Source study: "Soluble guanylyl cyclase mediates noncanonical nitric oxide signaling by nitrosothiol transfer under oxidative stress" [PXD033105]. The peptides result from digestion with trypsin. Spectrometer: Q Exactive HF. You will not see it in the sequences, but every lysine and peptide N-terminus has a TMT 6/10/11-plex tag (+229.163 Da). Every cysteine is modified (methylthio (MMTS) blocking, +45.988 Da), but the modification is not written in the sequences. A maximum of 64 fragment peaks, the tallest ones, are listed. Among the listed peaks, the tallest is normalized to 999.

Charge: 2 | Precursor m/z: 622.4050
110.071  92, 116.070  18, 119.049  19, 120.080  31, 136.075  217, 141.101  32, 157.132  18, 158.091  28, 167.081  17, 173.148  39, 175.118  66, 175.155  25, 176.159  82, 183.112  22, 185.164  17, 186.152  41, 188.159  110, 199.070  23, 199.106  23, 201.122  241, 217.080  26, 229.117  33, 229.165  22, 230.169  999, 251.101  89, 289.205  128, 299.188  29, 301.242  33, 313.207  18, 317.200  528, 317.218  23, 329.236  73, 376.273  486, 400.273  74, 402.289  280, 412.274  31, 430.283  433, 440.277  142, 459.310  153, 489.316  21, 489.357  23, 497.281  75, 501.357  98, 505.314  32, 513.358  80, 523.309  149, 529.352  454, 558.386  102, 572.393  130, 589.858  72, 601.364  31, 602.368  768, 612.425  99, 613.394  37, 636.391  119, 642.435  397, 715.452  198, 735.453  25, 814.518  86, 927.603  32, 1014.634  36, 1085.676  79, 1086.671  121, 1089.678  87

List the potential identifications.
SLVIPEK
Posterior probability: 99%
Also possible: n/a

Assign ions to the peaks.
230.169 tag ion | 602.368 y3 | 317.200 b1 | 376.273 y1 | 529.352 b3 | 430.283 b2 | 642.435 b4 | 402.289 a2 | 715.452 y4 | 289.205 a1 | 501.357 a3 | 814.518 y5 | 613.394 precursor-H2O(2+) | 927.603 y6 | 505.314 y2 | 412.274 b2-H2O

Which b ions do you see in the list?
b1, b2, b3 and b4.